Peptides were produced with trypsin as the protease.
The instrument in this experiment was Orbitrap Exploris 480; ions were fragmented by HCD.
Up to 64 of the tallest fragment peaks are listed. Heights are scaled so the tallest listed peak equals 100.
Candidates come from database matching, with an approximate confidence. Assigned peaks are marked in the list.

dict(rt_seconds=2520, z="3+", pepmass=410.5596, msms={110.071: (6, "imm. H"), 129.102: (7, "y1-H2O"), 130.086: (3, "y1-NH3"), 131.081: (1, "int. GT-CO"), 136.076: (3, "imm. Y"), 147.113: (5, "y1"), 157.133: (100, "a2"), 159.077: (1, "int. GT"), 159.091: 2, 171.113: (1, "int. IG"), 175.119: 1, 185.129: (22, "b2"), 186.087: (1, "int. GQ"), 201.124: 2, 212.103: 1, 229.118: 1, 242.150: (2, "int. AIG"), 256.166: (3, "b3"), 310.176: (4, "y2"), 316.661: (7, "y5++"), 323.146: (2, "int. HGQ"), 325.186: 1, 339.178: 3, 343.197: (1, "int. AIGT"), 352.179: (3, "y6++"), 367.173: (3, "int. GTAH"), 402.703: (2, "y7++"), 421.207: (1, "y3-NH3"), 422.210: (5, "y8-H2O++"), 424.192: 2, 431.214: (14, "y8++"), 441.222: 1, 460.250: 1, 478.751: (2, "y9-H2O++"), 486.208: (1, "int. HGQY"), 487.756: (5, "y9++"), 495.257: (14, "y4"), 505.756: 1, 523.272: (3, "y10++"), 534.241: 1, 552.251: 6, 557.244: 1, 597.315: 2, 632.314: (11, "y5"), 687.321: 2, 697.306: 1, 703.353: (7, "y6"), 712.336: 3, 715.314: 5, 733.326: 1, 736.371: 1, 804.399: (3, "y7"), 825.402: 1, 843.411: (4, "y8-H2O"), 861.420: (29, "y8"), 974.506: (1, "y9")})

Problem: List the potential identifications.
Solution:
  AIAIGTAHGQYK 99%